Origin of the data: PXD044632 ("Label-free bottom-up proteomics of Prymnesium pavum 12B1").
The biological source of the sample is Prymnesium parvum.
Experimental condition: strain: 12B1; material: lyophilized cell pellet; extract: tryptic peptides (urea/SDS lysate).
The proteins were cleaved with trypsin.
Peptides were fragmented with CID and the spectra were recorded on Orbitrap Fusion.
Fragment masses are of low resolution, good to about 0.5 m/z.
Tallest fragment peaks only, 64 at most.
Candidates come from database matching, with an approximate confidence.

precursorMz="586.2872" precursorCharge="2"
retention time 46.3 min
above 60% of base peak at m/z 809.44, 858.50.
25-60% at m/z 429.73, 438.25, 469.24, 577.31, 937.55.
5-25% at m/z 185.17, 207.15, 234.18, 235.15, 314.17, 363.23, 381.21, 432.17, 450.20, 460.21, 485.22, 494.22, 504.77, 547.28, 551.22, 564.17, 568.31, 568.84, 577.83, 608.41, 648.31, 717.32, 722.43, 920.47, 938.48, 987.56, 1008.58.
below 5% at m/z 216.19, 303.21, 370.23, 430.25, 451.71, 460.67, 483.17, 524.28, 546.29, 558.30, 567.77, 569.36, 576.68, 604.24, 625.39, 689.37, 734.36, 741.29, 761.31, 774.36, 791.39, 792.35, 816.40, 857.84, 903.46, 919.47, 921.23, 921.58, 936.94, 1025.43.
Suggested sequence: YAQSNGLGFSK [99%]
Modifications: none; Chemical formula: C52H78N14O17; Calculated mass: 1170.5669 Da; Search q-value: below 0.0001; Neutral mass: 1170.560 Da; Order taken from the database: G6-L7
Fragment ions: y2 at 234.18; y3 at 381.21; y4 at 438.25; y6 at 608.41; y7 at 722.43; y8 at 809.44; y9 at 937.55; y9++ at 469.24; y10++ at 504.77; b2 at 235.15; b3 at 363.23; b4 at 450.20; b5 at 564.17; b7 at 734.36; b8 at 791.39; b9 at 938.48; b10 at 1025.43; y2-H2O at 216.19; y9-H2O at 919.47; b4-H2O at 432.17; b5-H2O at 546.29; b5-NH3 at 547.28; b6-NH3 at 604.24; b7-NH3 at 717.32; b8-NH3 at 774.36; a2 at 207.15; b9-H2O or y9-NH3 at 920.47; parent-H2O++ at 577.31